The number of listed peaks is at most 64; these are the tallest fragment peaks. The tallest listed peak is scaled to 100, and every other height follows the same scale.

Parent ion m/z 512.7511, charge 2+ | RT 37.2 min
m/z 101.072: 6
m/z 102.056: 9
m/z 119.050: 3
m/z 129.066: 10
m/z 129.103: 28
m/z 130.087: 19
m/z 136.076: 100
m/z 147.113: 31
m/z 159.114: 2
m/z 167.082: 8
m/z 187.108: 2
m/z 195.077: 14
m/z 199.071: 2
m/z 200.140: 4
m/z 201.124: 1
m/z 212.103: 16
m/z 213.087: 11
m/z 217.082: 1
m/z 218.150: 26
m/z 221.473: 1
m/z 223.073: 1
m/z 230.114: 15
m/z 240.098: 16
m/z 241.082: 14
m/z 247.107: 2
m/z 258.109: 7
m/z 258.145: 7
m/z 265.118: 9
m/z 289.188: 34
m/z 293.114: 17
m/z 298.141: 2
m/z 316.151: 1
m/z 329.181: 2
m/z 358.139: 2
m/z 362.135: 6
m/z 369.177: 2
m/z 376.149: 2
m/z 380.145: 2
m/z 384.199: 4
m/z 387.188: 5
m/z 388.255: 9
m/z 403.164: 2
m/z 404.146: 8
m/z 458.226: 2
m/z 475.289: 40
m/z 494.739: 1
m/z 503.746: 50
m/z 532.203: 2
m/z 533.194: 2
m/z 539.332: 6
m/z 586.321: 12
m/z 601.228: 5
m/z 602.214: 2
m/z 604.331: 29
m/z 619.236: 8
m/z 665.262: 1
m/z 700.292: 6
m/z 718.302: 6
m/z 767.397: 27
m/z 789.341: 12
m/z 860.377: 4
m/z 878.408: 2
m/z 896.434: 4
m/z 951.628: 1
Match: QQ(deam)YESVAAK
Conf.: almost certain
Also possible: none
Modifications: deamidation on Q2
Calculated monoisotopic mass: 1023.4873 Da
Precursor error: +0.3 ppm
Matched intensity: 86%
Bonds covered: 8 of 8
Source protein: Vimentin (VIM, P08670)
Residues: 274-282
Taxon: Homo sapiens
Peaks accounted for: 101.07 [a1], 102.06 [imm. E], 129.10 [y1-H2O], 130.09 [y1-NH3], 136.08 [imm. Y], 147.11 [y1], 159.11 [internal SV-CO], 187.11 [internal SV], 199.07 [internal ES-H2O], 200.14 [y2-H2O], 201.12 [y2-NH3], 217.08 [internal ES], 218.15 [y2], 230.11 [a2], 240.10 [b2-H2O], 241.08 [b2-NH3], 258.11 [b2], 258.15 [internal SVA], 265.12 [internal Q(deam)Y-CO], 289.19 [y3], 293.11 [internal Q(deam)Y], 298.14 [internal ESV-H2O], 316.15 [internal ESV], 329.18 [internal SVAA], 362.14 [internal YES-H2O], 380.15 [internal YES], 384.20 [y7++], 387.19 [internal ESVA], 388.26 [y4], 403.16 [b3-H2O], 404.15 [b3-NH3], 475.29 [y5], 503.75 [precursor-H2O++], 532.20 [b4-H2O], 533.19 [b4-NH3], 586.32 [y6-H2O], 604.33 [y6], 619.24 [b5-H2O], 718.30 [b6-H2O], 767.40 [y7], 789.34 [b7-H2O], 860.38 [b8-H2O], 896.43 [y8]

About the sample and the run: The specimen is from Homo sapiens. Fragmentation used: HCD.